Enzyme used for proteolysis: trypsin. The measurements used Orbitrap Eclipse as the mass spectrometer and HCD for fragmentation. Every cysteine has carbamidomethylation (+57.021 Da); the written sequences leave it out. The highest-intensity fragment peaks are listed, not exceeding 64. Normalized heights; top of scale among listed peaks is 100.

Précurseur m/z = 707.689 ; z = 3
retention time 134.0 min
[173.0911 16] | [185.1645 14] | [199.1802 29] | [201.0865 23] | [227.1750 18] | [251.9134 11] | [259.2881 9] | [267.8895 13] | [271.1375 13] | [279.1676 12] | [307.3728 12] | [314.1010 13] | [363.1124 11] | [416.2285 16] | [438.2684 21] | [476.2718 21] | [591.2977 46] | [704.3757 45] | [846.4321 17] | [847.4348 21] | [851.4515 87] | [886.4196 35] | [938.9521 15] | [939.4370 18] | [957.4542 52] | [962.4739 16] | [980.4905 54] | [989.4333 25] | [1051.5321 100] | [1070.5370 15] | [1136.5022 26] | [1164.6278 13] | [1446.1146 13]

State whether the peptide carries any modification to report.
No.

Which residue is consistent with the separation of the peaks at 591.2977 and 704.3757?
The interval measures 113.0780 and matches leucine or isoleucine (L/I), residue mass 113.0841.

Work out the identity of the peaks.
476.2718 [y4] | 591.2977 [y5] | 704.3757 [y6] | 851.4515 [y7] | 980.4905 [y8] | 1051.5321 [y9] | 1164.6278 [y10] | 227.1750 [b2] | 886.4196 [b8] | 957.4542 [b9] | 1070.5370 [b10] | 962.4739 [y8-H2O] | 938.9521 [y17-H2O²⁺] | 939.4370 [b9-H2O] | 199.1802 [a2] | 173.0911 [internal EA-CO] | 201.0865 [internal EA]

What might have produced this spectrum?
LLQSADEEAIAEFLDESLK (prob. 0.99)

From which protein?
WW domain-binding protein 4 (H671_1g3622, A0A061IJV5), residues 817 to 835; the same sequence is also encoded elsewhere (other genes: 1).

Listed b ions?
b2, b8, b9 and b10.